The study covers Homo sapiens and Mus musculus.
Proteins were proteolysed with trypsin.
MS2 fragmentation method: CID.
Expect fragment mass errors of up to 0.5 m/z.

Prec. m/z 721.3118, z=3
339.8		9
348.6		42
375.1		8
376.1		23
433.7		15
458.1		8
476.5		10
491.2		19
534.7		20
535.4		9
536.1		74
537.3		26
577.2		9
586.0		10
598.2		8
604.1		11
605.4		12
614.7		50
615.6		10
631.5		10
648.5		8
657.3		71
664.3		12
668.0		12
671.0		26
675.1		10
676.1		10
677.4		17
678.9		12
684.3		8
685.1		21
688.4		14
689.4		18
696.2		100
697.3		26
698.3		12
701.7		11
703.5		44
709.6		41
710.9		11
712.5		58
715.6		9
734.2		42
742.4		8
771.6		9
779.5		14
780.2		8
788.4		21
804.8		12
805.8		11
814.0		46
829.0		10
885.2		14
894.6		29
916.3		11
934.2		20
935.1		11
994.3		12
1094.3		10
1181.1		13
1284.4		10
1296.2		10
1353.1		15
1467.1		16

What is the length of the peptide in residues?
It contains 16 residues.

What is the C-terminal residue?
Lysine, symbol K.

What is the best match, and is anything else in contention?
* C(cam)TLTQDSQC(cam)SDGLC(cam)C(cam)K(tmt) (0.99)

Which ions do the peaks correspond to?
696.2,y_3
536.1,y_2
614.7,y_8++
814.0,b_14++
734.2,b_13++
348.6,y_3++
894.6,y_13++
697.3,y_3 isotope
376.1,y_1
934.2,b_8
534.7,y_7++
491.2,y_6++
677.4,b_12++
433.7,y_5++
804.8,b_14-H2O++
678.9,y_9++
604.1,b_5
935.1,b_8 isotope
1296.2,b_11
1094.3,b_9
375.1,b_3
780.2,y_11++
648.5,b_11++
458.1,b_4-H2O

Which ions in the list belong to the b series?
b3, b5, b8, b9, b11, b12, b13 and b14.

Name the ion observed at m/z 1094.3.
What appears at m/z 1094.3 is b_9, namely the first 9 residues (CTLTQDSQC), charge 1+.

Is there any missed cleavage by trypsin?
None present.

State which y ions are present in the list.
y1, y2, y3, y5, y6, y7, y8, y9, y11 and y13.